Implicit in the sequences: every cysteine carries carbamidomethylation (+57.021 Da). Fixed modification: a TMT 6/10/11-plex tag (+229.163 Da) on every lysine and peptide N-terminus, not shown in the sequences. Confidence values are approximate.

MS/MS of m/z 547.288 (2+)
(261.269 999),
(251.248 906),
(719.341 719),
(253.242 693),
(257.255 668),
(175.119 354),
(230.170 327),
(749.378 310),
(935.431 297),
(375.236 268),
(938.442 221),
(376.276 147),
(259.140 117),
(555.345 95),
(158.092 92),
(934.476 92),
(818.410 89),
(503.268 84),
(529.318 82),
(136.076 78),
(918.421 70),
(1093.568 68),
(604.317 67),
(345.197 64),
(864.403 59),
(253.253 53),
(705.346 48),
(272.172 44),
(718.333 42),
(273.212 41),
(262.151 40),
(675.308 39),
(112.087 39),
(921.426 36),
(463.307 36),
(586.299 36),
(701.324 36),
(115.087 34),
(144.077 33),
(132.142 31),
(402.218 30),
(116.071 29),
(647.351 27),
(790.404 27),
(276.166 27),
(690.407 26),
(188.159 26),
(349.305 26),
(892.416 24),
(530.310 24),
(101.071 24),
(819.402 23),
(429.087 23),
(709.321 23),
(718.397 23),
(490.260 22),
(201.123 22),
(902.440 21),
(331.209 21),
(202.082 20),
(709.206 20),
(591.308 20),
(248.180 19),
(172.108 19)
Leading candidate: DGTTDVTR, 0.99
Mods: only the fixed ones
Calculated mass: 1092.5614 Da
Intensity explained: 34%
Bond coverage: 7 of 7
Stretches of unproven order: none
Fragment annotation: 112.087 [imm(R-17)], 158.092 [y1-17], 175.119 [y1], 230.170 [intact tag], 259.140 [y2-17], 276.166 [y2], 345.197 [b1], 375.236 [y3], 402.218 [b2], 490.260 [y4], 503.268 [b3], 586.299 [b4-18], 591.308 [y5], 604.317 [b4], 701.324 [b5-18], 719.341 [b5], 749.378 [y7], 818.410 [b6], 1093.568 [parent]

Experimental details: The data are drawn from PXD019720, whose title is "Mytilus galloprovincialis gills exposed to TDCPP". Derived from Mytilus galloprovincialis. Digest: trypsin. The mass spectrometer was LTQ Orbitrap Elite.